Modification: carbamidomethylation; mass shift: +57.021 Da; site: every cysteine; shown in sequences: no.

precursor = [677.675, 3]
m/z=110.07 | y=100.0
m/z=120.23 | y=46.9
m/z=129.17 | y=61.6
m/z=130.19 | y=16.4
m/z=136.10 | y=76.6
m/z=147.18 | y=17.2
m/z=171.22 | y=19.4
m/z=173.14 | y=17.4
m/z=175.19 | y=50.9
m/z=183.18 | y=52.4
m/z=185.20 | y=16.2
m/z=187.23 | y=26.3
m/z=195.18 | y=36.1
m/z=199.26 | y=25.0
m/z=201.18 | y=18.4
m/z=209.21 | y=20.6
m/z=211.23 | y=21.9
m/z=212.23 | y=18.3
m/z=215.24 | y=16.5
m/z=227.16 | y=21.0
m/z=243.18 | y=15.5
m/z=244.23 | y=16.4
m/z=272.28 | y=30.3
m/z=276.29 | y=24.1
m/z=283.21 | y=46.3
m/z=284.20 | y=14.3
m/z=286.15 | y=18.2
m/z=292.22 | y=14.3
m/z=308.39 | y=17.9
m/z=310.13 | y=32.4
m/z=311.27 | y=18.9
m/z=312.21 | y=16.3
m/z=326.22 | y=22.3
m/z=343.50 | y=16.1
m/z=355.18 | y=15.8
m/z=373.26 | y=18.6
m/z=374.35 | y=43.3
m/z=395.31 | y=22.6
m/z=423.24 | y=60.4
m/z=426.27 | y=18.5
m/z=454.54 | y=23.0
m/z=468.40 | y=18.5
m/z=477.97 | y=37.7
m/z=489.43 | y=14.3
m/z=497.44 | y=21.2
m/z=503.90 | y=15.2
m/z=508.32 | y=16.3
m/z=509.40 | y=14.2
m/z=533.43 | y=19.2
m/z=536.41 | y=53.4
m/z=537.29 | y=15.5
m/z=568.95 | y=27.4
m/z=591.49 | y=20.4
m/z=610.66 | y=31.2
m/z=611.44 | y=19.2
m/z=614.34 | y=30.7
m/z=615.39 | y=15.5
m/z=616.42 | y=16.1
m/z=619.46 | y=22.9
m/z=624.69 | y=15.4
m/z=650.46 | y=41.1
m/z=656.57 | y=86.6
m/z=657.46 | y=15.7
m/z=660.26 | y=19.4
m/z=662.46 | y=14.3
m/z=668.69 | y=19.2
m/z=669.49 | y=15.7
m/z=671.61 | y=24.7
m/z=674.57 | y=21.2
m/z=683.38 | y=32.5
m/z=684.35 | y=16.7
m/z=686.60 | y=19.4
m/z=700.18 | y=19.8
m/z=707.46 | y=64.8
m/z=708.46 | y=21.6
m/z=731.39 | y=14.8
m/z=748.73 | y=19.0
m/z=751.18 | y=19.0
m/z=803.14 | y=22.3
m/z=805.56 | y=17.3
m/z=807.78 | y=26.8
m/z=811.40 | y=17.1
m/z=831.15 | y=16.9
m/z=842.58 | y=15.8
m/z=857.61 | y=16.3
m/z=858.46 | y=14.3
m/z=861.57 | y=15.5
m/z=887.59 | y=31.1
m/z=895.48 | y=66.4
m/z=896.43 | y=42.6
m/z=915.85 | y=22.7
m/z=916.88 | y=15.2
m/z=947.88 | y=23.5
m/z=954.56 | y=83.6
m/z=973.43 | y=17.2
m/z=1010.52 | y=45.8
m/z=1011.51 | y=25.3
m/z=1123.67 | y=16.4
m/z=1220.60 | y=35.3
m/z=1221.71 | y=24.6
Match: HGDIIM[+15.9949]KPLDGMGGASIFR
Match confidence: 99%
Modifications: oxidation on M6
Elemental formula: C88H143N25O26S2
Theoretical neutral mass: 2030.0078 Da
Explained intensity: 36%
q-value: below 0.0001
Measured neutral mass: 2030.003 Da
Interpreted peaks: [(110.07, "Imm-H"), (120.23, "Imm-F"), (175.19, "y1"), (195.18, "b2"), (310.13, "b3"), (423.24, "b4"), (508.32, "a5"), (536.41, "b5"), (537.29, "b5 iso1"), (568.95, "b10(2+)"), (610.66, "y12(2+)"), (650.46, "y6"), (683.38, "b6"), (684.35, "b6 iso1"), (707.46, "y7"), (708.46, "y7 iso1"), (748.73, "y14(2+)"), (811.40, "b7"), (861.57, "y16(2+)"), (895.48, "y9"), (896.43, "y9 iso1"), (947.88, "y18(2+)"), (1010.52, "y10"), (1011.51, "y10 iso1"), (1123.67, "y11"), (1220.60, "y12"), (1221.71, "y12 iso1")]

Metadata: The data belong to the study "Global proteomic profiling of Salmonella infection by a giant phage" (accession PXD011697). The analysed material came from Salmonella phage SPN3US. Sample conditions: material: cells; medium: M9CA medium with glucose. The proteins had been digested by trypsin. Which instrument? Orbitrap Fusion Lumos. Fragment m/z values are accurate only to about 0.5.